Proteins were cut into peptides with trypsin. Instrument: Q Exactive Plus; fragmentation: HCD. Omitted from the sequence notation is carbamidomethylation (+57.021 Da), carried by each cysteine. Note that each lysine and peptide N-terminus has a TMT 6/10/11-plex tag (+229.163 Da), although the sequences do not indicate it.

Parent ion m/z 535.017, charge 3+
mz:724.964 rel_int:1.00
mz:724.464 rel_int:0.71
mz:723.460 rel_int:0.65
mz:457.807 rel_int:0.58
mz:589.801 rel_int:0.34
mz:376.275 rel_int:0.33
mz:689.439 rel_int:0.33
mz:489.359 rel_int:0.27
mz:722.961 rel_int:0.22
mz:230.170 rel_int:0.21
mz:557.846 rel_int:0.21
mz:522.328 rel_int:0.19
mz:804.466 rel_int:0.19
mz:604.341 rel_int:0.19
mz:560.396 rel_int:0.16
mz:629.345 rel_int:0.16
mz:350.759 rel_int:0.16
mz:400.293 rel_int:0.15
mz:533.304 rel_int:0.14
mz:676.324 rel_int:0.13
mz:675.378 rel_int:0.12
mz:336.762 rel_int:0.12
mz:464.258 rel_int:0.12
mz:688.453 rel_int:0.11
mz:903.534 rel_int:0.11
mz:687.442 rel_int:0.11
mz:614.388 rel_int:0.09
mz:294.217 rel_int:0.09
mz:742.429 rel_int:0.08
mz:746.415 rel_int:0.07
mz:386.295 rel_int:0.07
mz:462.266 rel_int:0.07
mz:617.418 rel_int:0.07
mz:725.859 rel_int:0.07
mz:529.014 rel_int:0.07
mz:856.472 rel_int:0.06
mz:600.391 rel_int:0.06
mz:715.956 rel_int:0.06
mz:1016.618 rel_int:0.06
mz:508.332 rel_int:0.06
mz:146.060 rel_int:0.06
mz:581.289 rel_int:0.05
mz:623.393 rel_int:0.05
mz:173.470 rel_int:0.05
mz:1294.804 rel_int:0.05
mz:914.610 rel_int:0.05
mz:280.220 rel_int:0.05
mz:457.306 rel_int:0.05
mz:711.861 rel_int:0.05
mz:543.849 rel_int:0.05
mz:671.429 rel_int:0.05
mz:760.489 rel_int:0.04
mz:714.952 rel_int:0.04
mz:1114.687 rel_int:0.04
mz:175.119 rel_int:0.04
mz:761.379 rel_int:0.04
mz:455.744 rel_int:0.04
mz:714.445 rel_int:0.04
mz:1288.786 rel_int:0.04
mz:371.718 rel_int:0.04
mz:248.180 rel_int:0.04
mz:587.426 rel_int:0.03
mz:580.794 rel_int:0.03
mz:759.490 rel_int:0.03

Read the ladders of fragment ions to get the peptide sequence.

The 3+ precursor at m/z 535.017 corresponds to a neutral mass of 1602.029 Da.

Take water plus a proton (19.018) as the start and read the y series from the C-terminus:
y1 376.275: +357.257 = K(+229.16)
y2 489.359: +113.084 = L/I
y3 560.396: +71.037 = A
y4 689.439: +129.043 = E
y5 804.466: +115.027 = D
y6 903.534: +99.068 = V
y7 1016.618: +113.084 = L/I
MH+ minus the last y ion: 586.42 = K(+229.16) with the terminal +229.16

The b ladder begins at 1.007 (a proton) and is read from the N-terminus:
b1 587.426: +586.419 = K(+229.16) with the terminal +229.16
b? 914.610: +327.184 = an unassigned stretch
b? 1114.687: +200.077 = tentatively A + E, order unknown
Delta mass, final b ion to full peptide (MH+ minus water): 470.34 = tentatively K(+229.16) + L/I, order unknown

Peptide matched to the spectrum: KIVDEALK, computed mass 1602.032 Da. Caveat: nothing in these steps tells L from I.

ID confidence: 99%
Peak annotations: 376.28: y1, 489.36: y2, 560.40: y3, 689.44: y4, 804.47: y5, 903.53: y6, 1016.62: y7, 587.43: b1, 294.22: b1^2, 350.76: b2^2, 400.29: b3^2, 914.61: b4, 457.81: b4^2, 522.33: b5^2, 1114.69: b6, 557.85: b6^2, 614.39: b7^2, 671.43: y4-18, 529.01: precursor-18^3, 230.17: cleaved tag